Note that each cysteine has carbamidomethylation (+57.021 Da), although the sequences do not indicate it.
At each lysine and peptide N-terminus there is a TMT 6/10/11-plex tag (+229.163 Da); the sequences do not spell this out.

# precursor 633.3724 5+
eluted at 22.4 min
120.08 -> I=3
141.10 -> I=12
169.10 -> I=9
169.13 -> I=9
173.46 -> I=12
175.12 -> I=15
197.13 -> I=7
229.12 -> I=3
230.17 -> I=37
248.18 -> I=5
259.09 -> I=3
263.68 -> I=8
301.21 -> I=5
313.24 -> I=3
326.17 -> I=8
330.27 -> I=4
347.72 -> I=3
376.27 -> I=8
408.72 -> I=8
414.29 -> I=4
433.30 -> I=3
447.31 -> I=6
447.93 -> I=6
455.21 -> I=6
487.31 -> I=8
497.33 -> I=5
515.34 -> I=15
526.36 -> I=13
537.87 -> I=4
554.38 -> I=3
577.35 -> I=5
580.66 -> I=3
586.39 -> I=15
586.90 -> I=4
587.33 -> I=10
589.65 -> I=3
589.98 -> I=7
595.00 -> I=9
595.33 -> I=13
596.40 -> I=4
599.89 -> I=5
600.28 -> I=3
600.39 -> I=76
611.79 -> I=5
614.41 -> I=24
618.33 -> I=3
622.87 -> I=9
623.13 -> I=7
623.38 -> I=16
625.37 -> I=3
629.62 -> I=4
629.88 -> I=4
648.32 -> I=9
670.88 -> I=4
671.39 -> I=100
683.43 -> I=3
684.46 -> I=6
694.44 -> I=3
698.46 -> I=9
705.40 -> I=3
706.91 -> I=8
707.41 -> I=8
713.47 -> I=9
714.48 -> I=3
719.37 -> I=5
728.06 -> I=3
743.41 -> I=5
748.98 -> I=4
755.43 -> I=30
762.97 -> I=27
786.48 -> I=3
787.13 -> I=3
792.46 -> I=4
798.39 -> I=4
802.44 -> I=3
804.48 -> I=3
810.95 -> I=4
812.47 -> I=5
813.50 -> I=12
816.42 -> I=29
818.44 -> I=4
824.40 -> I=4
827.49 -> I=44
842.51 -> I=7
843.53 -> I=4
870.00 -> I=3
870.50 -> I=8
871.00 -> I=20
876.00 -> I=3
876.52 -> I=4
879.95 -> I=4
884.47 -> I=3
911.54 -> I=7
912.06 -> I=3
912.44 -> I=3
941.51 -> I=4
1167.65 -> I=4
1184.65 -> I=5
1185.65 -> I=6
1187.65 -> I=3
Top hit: ALTVVEKPVEEPAPAKPASASLDR
Confidence in the match: almost certain
Modifications: only the fixed ones; Molecular formula: C133[13C]12H243N32[15N]3O42; Precursor error: -0.4 ppm; Backbone bonds with an ion: 17 of 23; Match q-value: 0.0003; Order not fixed by the main ion series: P8-V9, A15-K16, S19-D23
Peak assignments:
* 141.10 = internal-PA-CO
* 169.10 = internal-PA
* 169.13 = internal-PV-CO
* 175.12 = y1
* 197.13 = internal-PV
* 229.12 = internal-VE
* 230.17 = tag ion
* 259.09 = internal-EE
* 301.21 = b1
* 326.17 = internal-PVE
* 408.72 = y8++
* 414.29 = b2
* 447.93 = y11+++
* 455.21 = internal-PVEE
* 487.31 = internal-EK
* 497.33 = b3-H2O
* 515.34 = b3
* 526.36 = internal-PAK
* 589.98 = y15+++
* 596.40 = b4-H2O
* 600.39 = b7++
* 614.41 = b4
* 622.87 = y10++
* 648.32 = y6
* 671.39 = y11++
* 683.43 = internal-VEKP
* 698.46 = b9++
* 706.91 = y12++
* 707.41 = y12++ iso1
* 713.47 = b5
* 719.37 = y7
* 755.43 = y13++
* 762.97 = b10++
* 810.95 = y14-H2O++
* 816.42 = y8
* 827.49 = b11++
* 842.51 = b6
* 884.47 = y15++
* 911.54 = b13++

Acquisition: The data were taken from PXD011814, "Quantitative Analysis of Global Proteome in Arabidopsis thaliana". The sample was sourced from Arabidopsis thaliana. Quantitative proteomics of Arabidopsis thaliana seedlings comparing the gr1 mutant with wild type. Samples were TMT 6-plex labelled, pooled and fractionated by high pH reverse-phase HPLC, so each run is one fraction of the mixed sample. Conditions of this sample: material: seedling. The enzyme used for digestion was trypsin. The fragmentation method was HCD, and the measurements were made on Q Exactive.